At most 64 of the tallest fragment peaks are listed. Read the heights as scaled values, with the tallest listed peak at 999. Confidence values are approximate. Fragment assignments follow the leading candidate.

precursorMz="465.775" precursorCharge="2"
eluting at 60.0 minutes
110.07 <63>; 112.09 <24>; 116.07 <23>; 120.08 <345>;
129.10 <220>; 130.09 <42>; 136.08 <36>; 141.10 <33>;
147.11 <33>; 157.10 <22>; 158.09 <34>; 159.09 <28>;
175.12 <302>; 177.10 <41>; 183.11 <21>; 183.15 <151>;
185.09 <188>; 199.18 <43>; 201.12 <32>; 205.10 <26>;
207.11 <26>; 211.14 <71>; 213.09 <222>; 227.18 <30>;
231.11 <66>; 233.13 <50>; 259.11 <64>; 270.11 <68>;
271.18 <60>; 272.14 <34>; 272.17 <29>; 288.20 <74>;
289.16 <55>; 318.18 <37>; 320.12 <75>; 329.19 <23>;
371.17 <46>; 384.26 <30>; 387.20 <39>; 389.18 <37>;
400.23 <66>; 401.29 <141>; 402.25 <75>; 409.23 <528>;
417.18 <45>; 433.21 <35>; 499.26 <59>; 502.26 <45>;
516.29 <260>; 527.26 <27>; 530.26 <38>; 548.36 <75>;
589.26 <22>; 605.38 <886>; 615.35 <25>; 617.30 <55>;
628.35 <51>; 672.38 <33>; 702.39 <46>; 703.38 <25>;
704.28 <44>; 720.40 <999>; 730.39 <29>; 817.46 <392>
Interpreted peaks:
175.12 y1
288.20 y2
401.29 y3
548.36 y4
605.38 y5
720.40 y6
817.46 y7
409.23 y7++
211.14 b2
530.26 b5
158.09 y1-NH3
271.18 y2-NH3
384.26 y3-NH3
702.39 y6-H2O
400.23 y7-H2O++
183.15 a2
502.26 a5
177.10 int(GF-CO)
185.09 int(PD-CO)
199.18 int(LI-CO)
205.10 int(GF)
213.09 int(PD)
227.18 int(LI)
270.11 int(PDG)
318.18 int(GFL)
320.12 int(DGF)
417.18 int(PDGF)
433.21 int(DGFL)
112.09 immonium R-NH3
120.08 immonium F
Sequences that fit: {"LPDGFLIR": "near certain, 99%"}
Modified residues: none | Calculated mass: 929.5335 Da | Share of listed intensity explained: 75% | From protein: Tudor domain-containing protein krimp (krimp, A1ZAC4) | Protein's organism: Drosophila melanogaster

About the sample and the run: The sample analysed here came from Drosophila melanogaster. The sample was digested using trypsin. Instrument = Q Exactive; fragmentation = HCD.